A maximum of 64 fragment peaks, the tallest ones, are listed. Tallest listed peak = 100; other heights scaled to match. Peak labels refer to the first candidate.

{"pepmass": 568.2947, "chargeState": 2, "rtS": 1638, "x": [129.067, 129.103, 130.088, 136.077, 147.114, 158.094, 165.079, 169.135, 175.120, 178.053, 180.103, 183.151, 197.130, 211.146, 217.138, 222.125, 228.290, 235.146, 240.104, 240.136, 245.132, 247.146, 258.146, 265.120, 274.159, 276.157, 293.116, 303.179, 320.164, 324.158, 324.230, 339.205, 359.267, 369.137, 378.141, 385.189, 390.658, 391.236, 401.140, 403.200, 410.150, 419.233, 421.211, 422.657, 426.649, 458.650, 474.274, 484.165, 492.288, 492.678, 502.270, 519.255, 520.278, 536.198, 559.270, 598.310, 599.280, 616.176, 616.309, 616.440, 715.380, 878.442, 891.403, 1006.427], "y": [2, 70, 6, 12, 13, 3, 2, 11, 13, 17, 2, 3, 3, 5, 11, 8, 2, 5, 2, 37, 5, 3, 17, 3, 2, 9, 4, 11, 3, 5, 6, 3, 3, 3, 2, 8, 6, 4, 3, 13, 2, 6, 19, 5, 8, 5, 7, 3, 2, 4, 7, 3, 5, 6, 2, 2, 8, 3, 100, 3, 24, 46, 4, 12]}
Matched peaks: y1 = 175.120, y2 = 303.179, y4 = 519.255, y5 = 616.309, y6 = 715.380, y7 = 878.442, b2 = 258.146, b3 = 421.211, b4 = 520.278, y1-NH3 = 158.094, y5-NH3 = 599.280, b2-H2O = 240.136, b3-H2O = 403.200, b4-H2O = 502.270, a4 = 492.288, VP-CO internal = 169.135, VP internal = 197.130, KYV internal = 391.236, imm(Y) = 136.077
Peptide: EKYVPSEQR
Confidence: 99%
Modifications: none
Calculated mass: 1134.5669 Da
Precursor neutral mass: 1134.575 Da

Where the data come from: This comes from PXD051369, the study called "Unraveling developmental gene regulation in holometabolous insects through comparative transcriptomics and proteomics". The biological material was derived from Bombyx mori. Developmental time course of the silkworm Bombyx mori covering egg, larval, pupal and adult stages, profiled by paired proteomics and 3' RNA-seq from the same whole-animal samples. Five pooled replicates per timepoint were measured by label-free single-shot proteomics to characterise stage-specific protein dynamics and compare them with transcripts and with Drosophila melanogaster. The peptides come from proteins digested with trypsin. Tandem mass spectra were obtained on Orbitrap Exploris 480 by means of HCD fragmentation.